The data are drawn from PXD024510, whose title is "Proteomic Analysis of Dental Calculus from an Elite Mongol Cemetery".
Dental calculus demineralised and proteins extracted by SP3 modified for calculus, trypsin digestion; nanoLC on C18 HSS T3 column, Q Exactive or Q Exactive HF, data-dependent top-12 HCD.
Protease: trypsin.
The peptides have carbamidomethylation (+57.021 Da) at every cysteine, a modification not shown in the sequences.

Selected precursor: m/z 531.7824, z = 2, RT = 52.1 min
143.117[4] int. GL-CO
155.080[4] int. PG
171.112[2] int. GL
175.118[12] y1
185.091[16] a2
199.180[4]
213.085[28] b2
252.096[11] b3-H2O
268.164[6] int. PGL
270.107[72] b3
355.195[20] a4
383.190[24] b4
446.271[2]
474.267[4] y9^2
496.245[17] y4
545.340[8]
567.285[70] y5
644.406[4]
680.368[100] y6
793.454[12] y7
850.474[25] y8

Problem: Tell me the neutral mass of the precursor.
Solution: Applying (m/z − 1.00728) × 2 yields 1061.550 Da.

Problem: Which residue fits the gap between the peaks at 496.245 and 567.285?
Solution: The difference is 71.040, which corresponds to alanine (A), residue mass 71.037.

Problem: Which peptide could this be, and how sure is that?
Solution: N(deam)PGLIASFSR
Estimated probability: 99%

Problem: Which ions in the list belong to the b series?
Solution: b2, b3 and b4.

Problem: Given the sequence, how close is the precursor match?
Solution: That is an error of -0.3 ppm, since the calculated m/z is 531.7826.

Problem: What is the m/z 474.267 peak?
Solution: m/z 474.267 corresponds to y9^2, i.e. the last 9 residues (PGLIASFSR), charge 2+.

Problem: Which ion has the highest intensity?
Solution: Identity of m/z 680.368: y6 - the last 6 residues (IASFSR), charge 1+.